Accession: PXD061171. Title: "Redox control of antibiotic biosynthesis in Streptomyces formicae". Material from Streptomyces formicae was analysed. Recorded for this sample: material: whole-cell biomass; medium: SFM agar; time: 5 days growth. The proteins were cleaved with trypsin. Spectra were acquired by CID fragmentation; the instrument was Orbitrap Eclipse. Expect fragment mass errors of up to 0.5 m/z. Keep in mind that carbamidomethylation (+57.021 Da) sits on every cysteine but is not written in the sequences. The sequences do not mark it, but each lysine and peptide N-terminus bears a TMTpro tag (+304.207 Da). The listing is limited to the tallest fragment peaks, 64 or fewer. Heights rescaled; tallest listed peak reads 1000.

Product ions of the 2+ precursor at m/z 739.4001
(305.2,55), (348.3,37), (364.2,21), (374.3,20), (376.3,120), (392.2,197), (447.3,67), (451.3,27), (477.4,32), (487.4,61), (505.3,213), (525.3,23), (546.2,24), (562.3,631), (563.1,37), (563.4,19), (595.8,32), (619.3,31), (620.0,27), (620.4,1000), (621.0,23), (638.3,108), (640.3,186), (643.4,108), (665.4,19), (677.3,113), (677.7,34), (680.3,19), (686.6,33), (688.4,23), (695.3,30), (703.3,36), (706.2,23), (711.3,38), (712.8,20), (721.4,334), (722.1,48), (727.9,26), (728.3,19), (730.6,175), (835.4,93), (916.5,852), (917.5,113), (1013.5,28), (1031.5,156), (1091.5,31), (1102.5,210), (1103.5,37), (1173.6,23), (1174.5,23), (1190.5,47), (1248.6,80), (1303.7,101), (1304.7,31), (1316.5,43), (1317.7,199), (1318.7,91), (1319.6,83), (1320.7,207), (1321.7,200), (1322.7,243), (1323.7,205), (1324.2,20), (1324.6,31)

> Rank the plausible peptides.
- AADGSEQQVIR [0.99]

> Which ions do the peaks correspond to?
348.3 → a1
376.3 → b1
447.3 → b2
562.3 → b3
619.3 → b4
643.4 → y5
688.4 → b5-H2O
706.2 → b5
730.6 → precursor-H2O++
835.4 → b6
916.5 → y8
917.5 → y8 isotope
1013.5 → y9-H2O
1031.5 → y9
1091.5 → b8
1102.5 → y10
1103.5 → y10 isotope
1173.6 → b9-NH3
1190.5 → b9
1303.7 → b10
1304.7 → b10 isotope

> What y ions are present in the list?
y5, y8, y9 and y10.

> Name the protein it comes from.
Nucleic acid/nucleotide deaminase of polymorphic system toxin (KY5_3319c, A0A291QA14), residues 633 to 643.

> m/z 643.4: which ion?
The ion y5 accounts for m/z 643.4: the last 5 residues (QQVIR), charge 1+.